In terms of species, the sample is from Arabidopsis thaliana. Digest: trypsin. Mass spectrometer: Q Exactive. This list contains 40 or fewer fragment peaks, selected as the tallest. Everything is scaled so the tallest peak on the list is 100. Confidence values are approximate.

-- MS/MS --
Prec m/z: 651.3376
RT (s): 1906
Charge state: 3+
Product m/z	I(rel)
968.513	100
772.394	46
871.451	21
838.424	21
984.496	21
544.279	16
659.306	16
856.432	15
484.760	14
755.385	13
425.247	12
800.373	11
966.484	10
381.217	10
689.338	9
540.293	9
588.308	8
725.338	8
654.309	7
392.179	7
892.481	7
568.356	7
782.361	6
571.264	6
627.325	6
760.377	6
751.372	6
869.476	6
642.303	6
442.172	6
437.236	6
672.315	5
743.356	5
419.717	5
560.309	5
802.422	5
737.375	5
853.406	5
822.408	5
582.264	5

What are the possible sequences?
LAAFHSQTQPVIDYYAK
Certainty: 0.99

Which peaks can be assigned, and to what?
968.51 -> y8 | 772.39 -> y6 | 871.45 -> y7 | 838.42 -> b8-H2O | 984.50 -> b9 | 544.28 -> y4 | 659.31 -> y5 | 856.43 -> b8 | 484.76 -> y8^2 | 755.39 -> b7 | 966.48 -> b9-H2O | 381.22 -> y3 | 540.29 -> b5 | 588.31 -> internal PVIDY | 627.33 -> b6 | 751.37 -> internal PVIDYY | 419.72 -> b8-H2O^2 | 737.38 -> b7-H2O